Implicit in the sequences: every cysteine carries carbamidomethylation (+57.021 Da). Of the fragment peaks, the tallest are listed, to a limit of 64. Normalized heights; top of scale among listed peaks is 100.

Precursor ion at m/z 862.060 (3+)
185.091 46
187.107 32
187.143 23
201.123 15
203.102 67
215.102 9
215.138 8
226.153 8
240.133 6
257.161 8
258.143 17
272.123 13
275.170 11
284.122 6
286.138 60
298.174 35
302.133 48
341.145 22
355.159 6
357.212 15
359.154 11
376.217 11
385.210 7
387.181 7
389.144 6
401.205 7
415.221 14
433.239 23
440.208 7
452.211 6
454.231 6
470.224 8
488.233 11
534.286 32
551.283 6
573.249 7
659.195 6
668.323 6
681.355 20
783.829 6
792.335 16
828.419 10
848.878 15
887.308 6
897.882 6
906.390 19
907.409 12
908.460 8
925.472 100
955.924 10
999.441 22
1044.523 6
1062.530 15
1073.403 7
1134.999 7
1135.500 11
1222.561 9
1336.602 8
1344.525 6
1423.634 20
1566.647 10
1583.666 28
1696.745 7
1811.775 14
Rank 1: TTIGDVSVDICSNCHPFFTGTQK (secure)
Modifications: only the fixed ones; Share of listed intensity explained: 82%; From protein: Large ribosomal subunit protein bL31 (rpmE, A0A0K2G8I7); Organism: Nitrospira moscoviensis; Measured neutral mass: 2583.158 Da; Order not shown by the fragments: G4-D5, Q22-K23
Peak identities:
925.472,y8
203.102,b2
286.138,internal-IGD
302.133,internal-DVS
185.091,b2-H2O
298.174,b3-H2O
187.107,internal-VS
534.286,y5
1583.666,y13
433.239,y4
187.143,internal-TI-CO
999.441,y17++
1423.634,y12
681.355,y6
906.390,y15++
258.143,y2-NH3
792.335,y13++
1062.530,y9
848.878,y14++
1811.775,y15
272.123,internal-GDV
275.170,y2
376.217,y3
1135.500,y20++ isotope
359.154,internal-GDVS
488.233,b5
955.924,y16++
828.419,y7
1566.647,y13-NH3
1222.561,y10
215.102,internal-DV
470.224,b5-H2O
1336.602,y11
215.138,internal-TI
257.161,y2-H2O
1134.999,y20++
1696.745,y14
454.231,y8-H2O++
284.122,internal-DVS-H2O
1044.523,y9-H2O
389.144,internal-DIC
783.829,y13-NH3++
897.882,y15-NH3++

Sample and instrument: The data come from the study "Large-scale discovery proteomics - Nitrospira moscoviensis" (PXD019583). Organism: Nitrospira moscoviensis. Experimental condition: run type: fraction series; strain: M-1; genome: NZ_CP011801.1; material: cells; medium: NOB mineral salts medium with nitrite; setting: membrane bioreactor, steady state; extract: soluble protein fraction, high pH reversed-phase fractionated; fraction: high pH fraction 6. The peptides result from digestion with trypsin. Instrument: Q Exactive.